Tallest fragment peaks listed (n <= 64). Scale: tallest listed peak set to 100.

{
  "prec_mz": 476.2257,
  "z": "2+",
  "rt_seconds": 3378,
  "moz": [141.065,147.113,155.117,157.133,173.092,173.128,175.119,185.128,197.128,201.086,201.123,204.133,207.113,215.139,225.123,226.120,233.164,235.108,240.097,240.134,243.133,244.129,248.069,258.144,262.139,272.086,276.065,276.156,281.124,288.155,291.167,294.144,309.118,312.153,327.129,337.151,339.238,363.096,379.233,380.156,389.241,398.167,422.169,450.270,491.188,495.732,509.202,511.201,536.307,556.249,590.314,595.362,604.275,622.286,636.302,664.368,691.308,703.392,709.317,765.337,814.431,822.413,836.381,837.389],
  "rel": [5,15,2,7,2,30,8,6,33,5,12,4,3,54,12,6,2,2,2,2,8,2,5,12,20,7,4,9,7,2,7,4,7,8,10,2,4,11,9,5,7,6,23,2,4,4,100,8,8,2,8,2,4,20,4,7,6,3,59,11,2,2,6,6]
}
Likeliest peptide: ELSLSC[+57.0215]DK (very high)
Calculated monoisotopic mass: 950.4379 Da
Cleavages seen: 6 of 7
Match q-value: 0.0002
Protein's organism: Bdellovibrio bacteriovorus
Order not fixed by the main ion series: E1-L2
Identified fragments: y1+ = 147.11; internal-LS-CO = 173.13; internal-LS = 201.12; a2+ = 215.14; b2-H2O+ = 225.12; b2+ = 243.13; y2-H2O+ = 244.13; internal-SC[+57.0215] = 248.07; y2+ = 262.14; internal-C[+57.0215]D = 276.07; internal-SLS = 288.16; b3-H2O+ = 312.15; internal-SC[+57.0215]D = 363.10; y3+ = 422.17; y4-H2O+ = 491.19; y4+ = 509.20; y5-H2O+ = 604.28; y5+ = 622.29; y6-H2O+ = 691.31; y6+ = 709.32

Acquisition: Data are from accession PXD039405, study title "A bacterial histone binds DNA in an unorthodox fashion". The sample: organism: Bdellovibrio bacteriovorus; material: cells; extract: whole cell extract; method: Q Exactive, HCD, 120 min gradient. Proteins were subjected to digestion with trypsin. Fragmentation = HCD.